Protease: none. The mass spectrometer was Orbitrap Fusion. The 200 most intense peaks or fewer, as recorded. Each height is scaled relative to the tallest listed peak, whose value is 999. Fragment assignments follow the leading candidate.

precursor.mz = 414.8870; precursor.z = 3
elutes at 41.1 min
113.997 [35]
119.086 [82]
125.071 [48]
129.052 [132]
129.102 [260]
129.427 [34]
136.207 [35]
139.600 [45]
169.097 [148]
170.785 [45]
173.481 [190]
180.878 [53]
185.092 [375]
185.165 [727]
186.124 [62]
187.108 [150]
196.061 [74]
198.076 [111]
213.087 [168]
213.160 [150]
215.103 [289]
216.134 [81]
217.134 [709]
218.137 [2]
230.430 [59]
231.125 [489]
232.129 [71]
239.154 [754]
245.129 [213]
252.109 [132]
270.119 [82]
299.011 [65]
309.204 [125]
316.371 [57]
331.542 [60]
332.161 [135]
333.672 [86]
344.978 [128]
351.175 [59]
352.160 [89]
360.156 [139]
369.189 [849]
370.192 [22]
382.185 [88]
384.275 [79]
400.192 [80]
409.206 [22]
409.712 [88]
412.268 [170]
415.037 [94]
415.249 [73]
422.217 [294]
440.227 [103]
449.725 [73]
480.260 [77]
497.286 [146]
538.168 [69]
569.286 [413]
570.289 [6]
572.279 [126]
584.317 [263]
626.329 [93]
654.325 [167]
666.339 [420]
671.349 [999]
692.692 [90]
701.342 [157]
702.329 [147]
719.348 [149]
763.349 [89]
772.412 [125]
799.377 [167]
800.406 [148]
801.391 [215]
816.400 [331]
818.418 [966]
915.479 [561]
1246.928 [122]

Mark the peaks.
185.092 [int. DP-CO], 185.165 [a2], 213.087 [int. DP], 213.160 [b2], 215.103 [y2-NH3], 216.134 [int. SK], 217.134 [int. PF-CO], 218.137 [int. PF-CO 13C], 245.129 [int. PF], 252.109 [int. HN], 332.161 [int. PFS], 352.160 [y3-NH3], 360.156 [int. DPF], 369.189 [y3], 370.192 [y3 13C], 409.712 [y7^2+], 440.227 [int. SSKH], 449.725 [y8-NH3^2+], 480.260 [y4-NH3], 497.286 [y4], 584.317 [y5], 654.325 [y6-NH3], 671.349 [y6], 800.406 [y7-H2O], 801.391 [y7-NH3], 818.418 [y7], 915.479 [y8]

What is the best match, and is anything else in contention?
IVDPFSSKHNV (confidence 99%)

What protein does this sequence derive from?
Structural maintenance of chromosomes protein 3 (SMC3, Q9UQE7), residues 19 to 29.

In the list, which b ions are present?
b2.

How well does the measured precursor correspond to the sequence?
Calculated m/z: 414.8874; error: -1.0 ppm.

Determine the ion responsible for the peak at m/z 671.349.
m/z 671.349 is labelled y6, which refers to the last 6 residues (SSKHNV), charge 1+.